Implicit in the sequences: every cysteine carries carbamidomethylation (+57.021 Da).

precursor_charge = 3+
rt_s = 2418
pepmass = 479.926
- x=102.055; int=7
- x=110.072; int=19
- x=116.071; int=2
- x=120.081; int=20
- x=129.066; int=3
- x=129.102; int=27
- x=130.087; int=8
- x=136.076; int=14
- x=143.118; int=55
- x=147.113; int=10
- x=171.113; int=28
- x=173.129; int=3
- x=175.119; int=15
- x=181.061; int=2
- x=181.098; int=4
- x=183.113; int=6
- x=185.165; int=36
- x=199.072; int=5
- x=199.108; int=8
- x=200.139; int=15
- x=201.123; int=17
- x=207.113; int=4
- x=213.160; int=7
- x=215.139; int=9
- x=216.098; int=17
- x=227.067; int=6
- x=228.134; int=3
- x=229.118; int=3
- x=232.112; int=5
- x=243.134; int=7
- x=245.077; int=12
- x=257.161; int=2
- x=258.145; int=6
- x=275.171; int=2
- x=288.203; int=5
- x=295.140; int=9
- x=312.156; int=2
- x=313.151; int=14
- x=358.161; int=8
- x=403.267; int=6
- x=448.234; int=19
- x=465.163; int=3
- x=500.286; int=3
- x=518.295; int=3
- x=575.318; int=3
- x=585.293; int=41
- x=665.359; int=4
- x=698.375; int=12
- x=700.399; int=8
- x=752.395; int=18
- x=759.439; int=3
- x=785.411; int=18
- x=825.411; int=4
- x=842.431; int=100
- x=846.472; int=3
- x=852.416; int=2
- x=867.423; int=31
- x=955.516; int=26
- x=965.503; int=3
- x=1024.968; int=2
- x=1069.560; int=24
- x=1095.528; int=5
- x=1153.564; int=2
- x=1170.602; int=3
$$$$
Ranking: {"AVPTNLGSLHCLR": 0.99}
Chemical formula: C61H104N20O18S
Matched intensity: 61%
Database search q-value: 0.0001
Fragment annotation:
175.119	y1
288.203	y2
448.234	y3
585.293	y4
698.375	y5
785.411	y6
842.431	y7
955.516	y8
1069.560	y9
1170.602	y10
171.113	b2
825.411	y7-NH3
143.118	a2
173.129	internal SL-CO
181.098	internal PT-H2O
183.113	internal SL-H2O
199.108	internal PT
200.139	internal NL-CO
201.123	internal SL
216.098	internal TN
228.134	internal NL
258.145	internal LGS
295.140	internal PTN-H2O
313.151	internal PTN
110.072	imm H
Likely interfering peptide: VLEDIDSFDKQK/3 at m/z 479.58, with y1 147.113, b2 213.160, y2 275.171, y3 403.267, y4 518.295, y5 665.359, y6 752.395, y7 867.423, y9 1095.528

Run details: Source species: Schistosoma mansoni. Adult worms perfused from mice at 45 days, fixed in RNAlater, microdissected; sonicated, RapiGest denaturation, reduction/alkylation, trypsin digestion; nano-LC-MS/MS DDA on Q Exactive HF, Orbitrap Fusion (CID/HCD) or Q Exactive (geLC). Sample conditions: material: esophageal fragment; time: adult, 45 days after mouse infection. Proteolysis was carried out with trypsin.